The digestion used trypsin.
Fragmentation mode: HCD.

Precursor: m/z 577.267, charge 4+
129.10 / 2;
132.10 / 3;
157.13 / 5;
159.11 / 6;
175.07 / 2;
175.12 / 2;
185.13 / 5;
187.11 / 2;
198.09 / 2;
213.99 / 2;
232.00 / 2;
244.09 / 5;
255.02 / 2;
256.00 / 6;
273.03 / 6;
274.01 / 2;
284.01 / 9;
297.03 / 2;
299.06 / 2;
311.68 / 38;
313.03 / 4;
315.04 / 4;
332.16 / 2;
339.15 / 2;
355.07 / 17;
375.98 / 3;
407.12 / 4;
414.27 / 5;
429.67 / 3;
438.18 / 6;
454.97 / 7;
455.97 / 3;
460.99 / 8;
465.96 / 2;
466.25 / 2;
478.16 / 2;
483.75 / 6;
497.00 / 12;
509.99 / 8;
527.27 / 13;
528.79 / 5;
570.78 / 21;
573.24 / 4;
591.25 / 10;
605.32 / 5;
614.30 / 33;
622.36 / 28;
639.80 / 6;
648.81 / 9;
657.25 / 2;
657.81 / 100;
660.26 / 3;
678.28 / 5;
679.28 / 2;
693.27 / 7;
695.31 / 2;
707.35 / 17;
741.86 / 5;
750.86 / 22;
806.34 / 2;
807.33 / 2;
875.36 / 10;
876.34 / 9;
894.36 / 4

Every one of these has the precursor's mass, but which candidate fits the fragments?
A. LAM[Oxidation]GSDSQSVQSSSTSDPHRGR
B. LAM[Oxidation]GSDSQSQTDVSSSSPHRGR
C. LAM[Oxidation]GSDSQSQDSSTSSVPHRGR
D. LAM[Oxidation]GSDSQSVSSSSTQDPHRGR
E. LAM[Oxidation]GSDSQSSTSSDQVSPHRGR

Answer: D
Matched ions (b and y): 11 for A, 10 for B, 10 for C, 15 for D and 10 for E.

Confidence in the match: 99%
Marked peaks: 157.13 = a2 | 159.11 = int(SV-CO) | 175.07 = int(SS) | 175.12 = y1 | 185.13 = b2 | 187.11 = int(SV) | 244.09 = int(QD) | 311.68 = y5++ | 332.16 = b3 | 407.12 = int(M[Oxidation]GSD) | 483.75 = y8++ | 527.27 = y9++ | 570.78 = y10++ | 573.24 = b6-H2O | 591.25 = b6 | 605.32 = y5-NH3 | 614.30 = y11++ | 622.36 = y5 | 648.81 = y12-H2O++ | 657.81 = y12++ | 660.26 = b7-H2O | 678.28 = b7 | 707.35 = y13++ | 741.86 = y14-H2O++ | 750.86 = y14++ | 806.34 = b8 | 875.36 = b9-H2O | 876.34 = b9-NH3